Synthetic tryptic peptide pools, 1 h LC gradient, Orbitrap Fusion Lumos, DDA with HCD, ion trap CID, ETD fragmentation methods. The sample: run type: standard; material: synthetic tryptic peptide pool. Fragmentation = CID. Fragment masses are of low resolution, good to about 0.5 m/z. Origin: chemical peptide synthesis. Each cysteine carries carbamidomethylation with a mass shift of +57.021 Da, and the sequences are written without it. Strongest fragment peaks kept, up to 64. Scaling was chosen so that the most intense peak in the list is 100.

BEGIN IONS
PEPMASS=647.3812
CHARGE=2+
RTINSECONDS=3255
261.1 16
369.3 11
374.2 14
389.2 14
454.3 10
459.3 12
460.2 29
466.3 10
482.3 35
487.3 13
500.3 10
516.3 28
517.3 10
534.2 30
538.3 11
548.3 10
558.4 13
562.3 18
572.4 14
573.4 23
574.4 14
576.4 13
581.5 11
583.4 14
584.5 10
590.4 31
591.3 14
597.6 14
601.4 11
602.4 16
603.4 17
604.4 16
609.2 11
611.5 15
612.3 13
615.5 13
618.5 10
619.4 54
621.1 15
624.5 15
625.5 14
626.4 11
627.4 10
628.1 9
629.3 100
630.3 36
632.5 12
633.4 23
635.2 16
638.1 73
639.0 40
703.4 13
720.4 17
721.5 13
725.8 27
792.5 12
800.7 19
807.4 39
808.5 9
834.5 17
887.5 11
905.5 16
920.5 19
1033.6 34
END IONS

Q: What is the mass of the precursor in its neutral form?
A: In daltons, 1292.748, from (m/z − 1.00728) × 2.

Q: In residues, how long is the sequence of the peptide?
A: A total of 11 residues.

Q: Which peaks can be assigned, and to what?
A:
y3 +QNK	389.2
y4 +A	460.2
y5 +L	573.4
y6 +F	720.4
y7 +S	807.4
y8 +L	920.5
y9 +I	1033.6
b3 +FII	374.2
b4 +L	487.3
b7 +SFL	834.5
b8 +A	905.5
b8-H2O	887.5
a4	459.3
y2 or b2	261.1
b6-H2O or y6-NH3	703.4
parent-H2O^2	638.1
y7+i	808.5

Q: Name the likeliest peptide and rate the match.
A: {"FIILSFLAQNK": "99%"}

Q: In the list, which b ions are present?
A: b3, b4, b7 and b8.

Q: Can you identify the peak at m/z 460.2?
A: The peak at m/z 460.2 is the ion y4, which here means the last 4 residues (AQNK), charge 1+.

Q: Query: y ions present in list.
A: y3, y4, y5, y6, y7, y8 and y9.